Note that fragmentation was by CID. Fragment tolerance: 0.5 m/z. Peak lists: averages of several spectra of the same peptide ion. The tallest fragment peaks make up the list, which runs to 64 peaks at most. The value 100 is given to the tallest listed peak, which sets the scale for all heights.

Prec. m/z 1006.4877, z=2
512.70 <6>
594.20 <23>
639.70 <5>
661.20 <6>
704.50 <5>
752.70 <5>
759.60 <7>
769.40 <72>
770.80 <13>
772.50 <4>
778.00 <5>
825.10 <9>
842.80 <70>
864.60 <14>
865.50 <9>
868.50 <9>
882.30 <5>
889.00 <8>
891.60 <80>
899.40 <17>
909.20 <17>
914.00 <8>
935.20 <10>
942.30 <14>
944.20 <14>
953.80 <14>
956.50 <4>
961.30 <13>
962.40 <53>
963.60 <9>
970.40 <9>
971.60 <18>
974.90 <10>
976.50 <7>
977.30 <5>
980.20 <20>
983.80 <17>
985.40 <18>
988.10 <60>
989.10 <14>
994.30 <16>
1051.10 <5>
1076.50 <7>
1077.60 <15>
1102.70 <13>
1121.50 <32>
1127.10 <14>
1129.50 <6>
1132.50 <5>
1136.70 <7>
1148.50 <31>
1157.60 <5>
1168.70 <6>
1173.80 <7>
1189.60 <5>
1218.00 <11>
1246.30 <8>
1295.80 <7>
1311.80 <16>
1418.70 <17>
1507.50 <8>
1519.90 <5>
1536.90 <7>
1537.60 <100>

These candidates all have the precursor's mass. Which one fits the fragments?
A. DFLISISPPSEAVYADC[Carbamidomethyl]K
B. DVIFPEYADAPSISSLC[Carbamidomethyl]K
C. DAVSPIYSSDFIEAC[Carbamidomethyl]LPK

Answer: B, DVIFPEYADAPSISSLC[Carbamidomethyl]K. Matches among the b and y ions: 2 for A, 14 for B and 2 for C.

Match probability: 99%
Ions assigned: 1537.60 -> y14; 891.60 -> y8; 769.40 -> y14++; 842.80 -> y15++; 962.40 -> y9; 1121.50 -> b10; 1148.50 -> y11; 594.20 -> y5; 899.40 -> y16++; 1418.70 -> b13; 1311.80 -> y12; 1077.60 -> y10; 864.60 -> b7; 865.50 -> b7 isotope; 963.60 -> y9 isotope; 1519.90 -> y14-H2O